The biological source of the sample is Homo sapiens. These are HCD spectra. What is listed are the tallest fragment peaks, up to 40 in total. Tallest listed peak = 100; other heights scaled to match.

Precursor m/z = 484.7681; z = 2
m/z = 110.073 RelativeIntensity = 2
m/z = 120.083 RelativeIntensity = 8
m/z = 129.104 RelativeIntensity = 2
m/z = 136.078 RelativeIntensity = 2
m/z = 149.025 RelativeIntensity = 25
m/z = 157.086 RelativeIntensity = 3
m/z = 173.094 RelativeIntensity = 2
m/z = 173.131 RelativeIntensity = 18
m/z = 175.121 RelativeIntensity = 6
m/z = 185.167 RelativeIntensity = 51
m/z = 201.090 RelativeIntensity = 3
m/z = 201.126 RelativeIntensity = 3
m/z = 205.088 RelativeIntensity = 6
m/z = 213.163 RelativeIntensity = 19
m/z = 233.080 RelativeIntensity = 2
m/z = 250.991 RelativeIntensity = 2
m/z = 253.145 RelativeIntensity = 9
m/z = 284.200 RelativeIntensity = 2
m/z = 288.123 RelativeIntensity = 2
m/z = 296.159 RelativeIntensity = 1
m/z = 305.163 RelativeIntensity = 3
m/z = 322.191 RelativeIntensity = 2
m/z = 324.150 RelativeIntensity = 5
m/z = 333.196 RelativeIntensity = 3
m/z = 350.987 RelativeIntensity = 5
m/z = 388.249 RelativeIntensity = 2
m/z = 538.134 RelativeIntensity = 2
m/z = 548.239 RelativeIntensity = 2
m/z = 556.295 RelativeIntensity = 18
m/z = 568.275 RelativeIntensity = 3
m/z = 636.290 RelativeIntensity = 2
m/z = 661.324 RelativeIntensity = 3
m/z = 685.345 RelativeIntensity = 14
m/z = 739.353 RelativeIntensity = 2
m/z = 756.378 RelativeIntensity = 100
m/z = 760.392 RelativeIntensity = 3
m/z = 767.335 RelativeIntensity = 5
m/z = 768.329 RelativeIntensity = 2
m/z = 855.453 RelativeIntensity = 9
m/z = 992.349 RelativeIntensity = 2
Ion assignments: 756.378 [y6]; 185.167 [a2]; 213.163 [b2]; 556.295 [y4]; 685.345 [y5]; 855.453 [y7]; 120.083 [imm. F]; 175.121 [y1]; 201.090 [internal AE]; 305.163 [y2-NH3]; 173.094 [internal AE-CO]; 322.191 [y2]; 284.200 [b3]; 739.353 [y6-NH3]; 288.123 [internal AES]
Peptide call: LVAESFFR (high)
Molecular formula: C46H69N11O12
Theoretical neutral mass: 967.5127 Da
Error: +9.2 ppm
Intensity explained: 68%
Protein: Transcription factor E2F8 (E2F8, A0AVK6)
Location: 818-825